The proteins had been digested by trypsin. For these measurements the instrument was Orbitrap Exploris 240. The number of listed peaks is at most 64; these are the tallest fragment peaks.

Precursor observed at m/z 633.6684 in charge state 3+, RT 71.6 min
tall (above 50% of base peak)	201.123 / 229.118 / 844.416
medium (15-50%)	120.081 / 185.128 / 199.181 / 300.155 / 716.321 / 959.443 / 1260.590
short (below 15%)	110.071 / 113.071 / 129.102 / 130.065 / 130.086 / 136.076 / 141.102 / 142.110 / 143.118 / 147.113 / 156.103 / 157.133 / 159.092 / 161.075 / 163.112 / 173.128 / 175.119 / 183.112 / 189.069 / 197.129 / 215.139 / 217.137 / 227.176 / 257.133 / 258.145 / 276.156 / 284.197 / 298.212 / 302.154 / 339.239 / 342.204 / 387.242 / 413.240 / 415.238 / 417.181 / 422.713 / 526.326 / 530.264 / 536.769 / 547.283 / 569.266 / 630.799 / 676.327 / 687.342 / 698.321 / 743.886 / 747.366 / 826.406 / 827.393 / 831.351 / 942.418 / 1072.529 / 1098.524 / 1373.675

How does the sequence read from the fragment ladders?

The precursor ion at m/z 633.6684 carries charge 3+, so its neutral mass is 1897.983 Da.

We read the y series from the C-terminus, starting from water plus a proton (19.018):
y1 147.113: +128.095 = K
y2 276.156: +129.043 = E
y4 547.283: +271.127 = a gap that may be D + R (this step gives no order)
y5 676.327: +129.044 = E
y6 747.366: +71.039 = A
y7 844.416: +97.050 = P
y8 959.443: +115.027 = D
y9 1072.529: +113.086 = L/I
y11 1260.590: +188.061 = a gap that may be G + M, or S + T (this step gives no order)
y12 1373.675: +113.085 = L/I
Beyond the last y ion, up to the whole peptide (MH+): 525.32 = a gap (residues unknown)

Series: b; read from: N-terminus; start: a proton (1.007):
b2 229.118: +228.111 = a gap that may be D + L/I, or E + V, or M + P (this step gives no order)
b3 300.155: +71.037 = A
b4 413.240: +113.085 = L/I
b5 526.326: +113.086 = L/I

Result: {228.111}ALLL{188.061}LDPAE{271.127}EK, incomplete where a mass is shown. Leu and Ile weigh the same, so both are written L.

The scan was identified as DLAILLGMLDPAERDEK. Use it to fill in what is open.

228.111 = DL (calculated 228.111)
188.061 = GM (calculated 188.062)
271.127 = RD (calculated 271.128)
Total: 1897.982 Da calculated, 1897.983 Da from the precursor.

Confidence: high
Peaks accounted for: 129.102 y1-H2O | 130.086 y1-NH3 | 147.113 y1 | 157.133 LA-CO internal | 161.075 GM-CO internal | 185.128 LA internal | 189.069 GM internal | 199.181 IL-CO internal | 201.123 a2 | 227.176 IL internal | 229.118 b2 | 258.145 y2-H2O | 276.156 y2 | 284.197 LLG internal | 298.212 LAI internal | 300.155 b3 | 302.154 LGM internal | 413.240 b4 | 415.238 LLGM internal | 417.181 GMLD internal | 422.713 y7++ | 526.326 b5 | 536.769 y9++ | 547.283 y4 | 569.266 PAERD internal | 630.799 y11++ | 676.327 y5 | 687.342 y12++ | 743.886 y13++ | 747.366 y6 | 826.406 y7-H2O | 827.393 y7-NH3 | 844.416 y7 | 942.418 y8-NH3 | 959.443 y8 | 1072.529 y9 | 1260.590 y11 | 1373.675 y12